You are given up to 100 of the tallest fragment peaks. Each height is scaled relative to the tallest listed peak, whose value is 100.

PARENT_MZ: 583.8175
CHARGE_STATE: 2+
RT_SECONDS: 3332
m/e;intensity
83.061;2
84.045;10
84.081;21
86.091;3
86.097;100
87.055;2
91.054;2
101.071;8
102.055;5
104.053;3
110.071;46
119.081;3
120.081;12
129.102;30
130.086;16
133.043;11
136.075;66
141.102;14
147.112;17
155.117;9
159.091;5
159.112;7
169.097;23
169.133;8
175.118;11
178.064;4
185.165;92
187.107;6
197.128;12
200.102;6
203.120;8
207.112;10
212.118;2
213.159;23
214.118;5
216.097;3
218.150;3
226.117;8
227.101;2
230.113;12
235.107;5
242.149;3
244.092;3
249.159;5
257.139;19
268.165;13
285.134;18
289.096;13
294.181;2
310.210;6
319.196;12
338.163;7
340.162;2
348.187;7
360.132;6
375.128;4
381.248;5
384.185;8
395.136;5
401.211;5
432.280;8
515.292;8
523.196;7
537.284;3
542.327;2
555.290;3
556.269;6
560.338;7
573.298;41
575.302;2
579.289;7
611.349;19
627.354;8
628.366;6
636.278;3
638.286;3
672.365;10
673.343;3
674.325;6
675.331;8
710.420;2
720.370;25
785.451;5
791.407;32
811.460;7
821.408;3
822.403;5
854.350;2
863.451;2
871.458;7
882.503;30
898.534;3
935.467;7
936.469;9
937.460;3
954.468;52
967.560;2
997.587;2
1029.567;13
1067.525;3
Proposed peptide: HFATVPIPER - 90%
Theoretical neutral mass: 1165.6244 Da; Share of listed intensity explained: 28%; Order taken from the database: P6-I7, P8-E9
Fragment annotation:
mz,ion
84.05,imm(E-H2O)
86.10,imm(L/I)
102.06,imm(E)
110.07,imm(H)
120.08,imm(F)
175.12,y1
257.14,a2
285.13,b2
310.21,int(VPI)
338.16,b3-H2O
384.19,y3-NH3
401.21,y3
515.29,y9++
575.30,parent-NH3++
611.35,y5
710.42,y6
811.46,y7
882.50,y8
1029.57,y9
Probable second peptide in the scan: VLYAC[Carbamidomethyl]QLTAK/2 at m/z 583.82, with y1 147.11, b2 213.16, y2 218.15, y3 319.20, y4 432.28, y5 560.34, y6 720.37, y7 791.41, y8 954.47

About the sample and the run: Organism of origin: Mytilus edulis. Conditions of this sample: material: digestive gland mitochondria; extract: phosphoprotein enrichment; treatment: hypoxia-reoxygenation (10 min anoxia, 15 min reoxygenation). Enzyme used for proteolysis: trypsin. The experiment used Q Exactive as its mass spectrometer.